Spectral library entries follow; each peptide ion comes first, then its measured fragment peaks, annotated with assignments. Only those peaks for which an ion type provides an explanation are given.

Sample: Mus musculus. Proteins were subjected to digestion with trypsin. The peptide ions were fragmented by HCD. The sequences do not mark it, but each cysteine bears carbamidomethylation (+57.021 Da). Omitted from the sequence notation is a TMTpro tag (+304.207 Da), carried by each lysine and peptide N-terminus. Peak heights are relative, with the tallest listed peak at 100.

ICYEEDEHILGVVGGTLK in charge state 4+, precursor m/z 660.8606
pico m/z 110.071, int. 4 "Imm-H" | pico m/z 136.076, int. 6 "Imm-Y" | pico m/z 259.093, int. 13 "int(EE)" | pico m/z 352.735, int. 4 "y4-H2O++" | pico m/z 418.299, int. 4 "b1"
pico m/z 430.780, int. 4 "y6-H2O++" | pico m/z 451.320, int. 100 "y1" | pico m/z 564.404, int. 20 "y2" | pico m/z 656.610, int. 5 "precursor-NH3++++" | pico m/z 690.806, int. 20 "b8++"
pico m/z 747.348, int. 14 "b9++" | pico m/z 761.486, int. 6 "y5-H2O" | pico m/z 779.491, int. 6 "y5" | pico m/z 803.893, int. 8 "b10++" | pico m/z 804.391, int. 11 "b10++ M+1"
pico m/z 832.401, int. 33 "b11++" | pico m/z 881.936, int. 24 "b12++" | pico m/z 931.470, int. 9 "b13++" | pico m/z 1030.012, int. 6 "b16-H2O++" | pico m/z 1114.506, int. 5 "b6"
pico m/z 1243.543, int. 5 "b7"
Est. probability: 0.99

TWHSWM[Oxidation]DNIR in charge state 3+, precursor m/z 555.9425
pico m/z 158.092, int. 10 "y1-NH3" | pico m/z 159.092, int. 27 "Imm-W" | pico m/z 175.119, int. 100 "y1" | pico m/z 365.204, int. 25 "b3++" | pico m/z 402.246, int. 20 "y3"
pico m/z 406.262, int. 23 "b1" | pico m/z 408.720, int. 36 "b4++" | pico m/z 517.273, int. 14 "y4" | pico m/z 534.610, int. 33 "precursor-CH4SO+++" | pico m/z 549.940, int. 14 "precursor-H2O+++"
pico m/z 592.341, int. 31 "b2" | pico m/z 600.309, int. 25 "y5-CH4SO" | pico m/z 664.307, int. 19 "y5" | pico m/z 729.398, int. 11 "b3" | pico m/z 786.388, int. 37 "y6-CH4SO"
pico m/z 850.388, int. 23 "y6" | pico m/z 873.421, int. 71 "y7-CH4SO" | pico m/z 937.420, int. 42 "y7"
Est. probability: 0.99

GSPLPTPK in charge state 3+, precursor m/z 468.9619
pico m/z 171.113, int. 21 "int(PT-CO)" | pico m/z 181.097, int. 9 "int(PT-H2O)" | pico m/z 199.108, int. 13 "int(PT)" | pico m/z 274.690, int. 29 "y2++" | pico m/z 305.214, int. 4 "intact tag"
pico m/z 325.214, int. 2 "y3++" | pico m/z 362.236, int. 4 "b1" | pico m/z 364.735, int. 4 "y4-H2O++" | pico m/z 421.273, int. 3 "a2" | pico m/z 431.258, int. 12 "b2-H2O"
pico m/z 449.268, int. 53 "b2" | pico m/z 451.321, int. 28 "y1" | pico m/z 528.311, int. 3 "b3-H2O" | pico m/z 546.321, int. 2 "b3" | pico m/z 548.373, int. 67 "y2"
pico m/z 631.410, int. 29 "y3-H2O" | pico m/z 649.421, int. 4 "y3" | pico m/z 659.405, int. 100 "b4" | pico m/z 728.463, int. 6 "y4-H2O" | pico m/z 746.474, int. 10 "y4"
pico m/z 829.512, int. 1 "a6" | pico m/z 857.506, int. 3 "b6"
Est. probability: 0.99

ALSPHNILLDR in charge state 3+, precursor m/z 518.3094
pico m/z 158.092, int. 4 "y1-NH3" | pico m/z 175.119, int. 47 "y1" | pico m/z 207.124, int. 10 "int(PH-CO)" | pico m/z 235.119, int. 13 "int(PH)" | pico m/z 305.214, int. 7 "intact tag"
pico m/z 376.251, int. 16 "b1" | pico m/z 403.230, int. 10 "y3" | pico m/z 405.743, int. 36 "b5++" | pico m/z 440.754, int. 16 "y7++" | pico m/z 462.765, int. 51 "b6++"
pico m/z 489.280, int. 19 "y8++" | pico m/z 489.336, int. 26 "b2" | pico m/z 512.305, int. 11 "precursor-H2O+++" | pico m/z 512.635, int. 13 "precursor-NH3+++" | pico m/z 516.314, int. 37 "y4"
pico m/z 548.373, int. 5 "a3" | pico m/z 558.357, int. 32 "b3-H2O" | pico m/z 575.849, int. 5 "b8++" | pico m/z 576.368, int. 86 "b3" | pico m/z 629.398, int. 35 "y5"
pico m/z 655.410, int. 4 "b4-H2O" | pico m/z 673.421, int. 5 "b4" | pico m/z 689.904, int. 7 "b10++" | pico m/z 726.413, int. 8 "y6-NH3" | pico m/z 743.441, int. 100 "y6"
pico m/z 880.500, int. 25 "y7" | pico m/z 977.552, int. 22 "y8" | pico m/z 1064.583, int. 13 "y9" | pico m/z 1177.668, int. 6 "y10"
Est. probability: 0.99

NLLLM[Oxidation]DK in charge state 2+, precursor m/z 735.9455
pico m/z 305.215, int. 3 "intact tag" | pico m/z 419.257, int. 8 "b1" | pico m/z 451.320, int. 10 "y1" | pico m/z 504.346, int. 2 "a2" | pico m/z 532.342, int. 8 "b2"
pico m/z 566.347, int. 4 "y2" | pico m/z 617.430, int. 2 "a3" | pico m/z 645.425, int. 12 "b3" | pico m/z 649.383, int. 6 "y3-CH4SO" | pico m/z 703.946, int. 100 "precursor-CH4SO++"
pico m/z 713.382, int. 4 "y3" | pico m/z 726.941, int. 2 "precursor-H2O++" | pico m/z 727.433, int. 2 "precursor-NH3++" | pico m/z 730.514, int. 1 "a4" | pico m/z 758.509, int. 10 "b4"
pico m/z 762.468, int. 6 "y4-CH4SO" | pico m/z 826.466, int. 4 "y4" | pico m/z 841.547, int. 2 "b5-CH4SO" | pico m/z 875.552, int. 4 "y5-CH4SO" | pico m/z 905.545, int. 2 "b5"
pico m/z 939.549, int. 3 "y5" | pico m/z 956.573, int. 6 "b6-CH4SO" | pico m/z 988.637, int. 2 "y6-CH4SO" | pico m/z 1020.571, int. 4 "b6" | pico m/z 1052.635, int. 2 "y6"
Est. probability: 0.99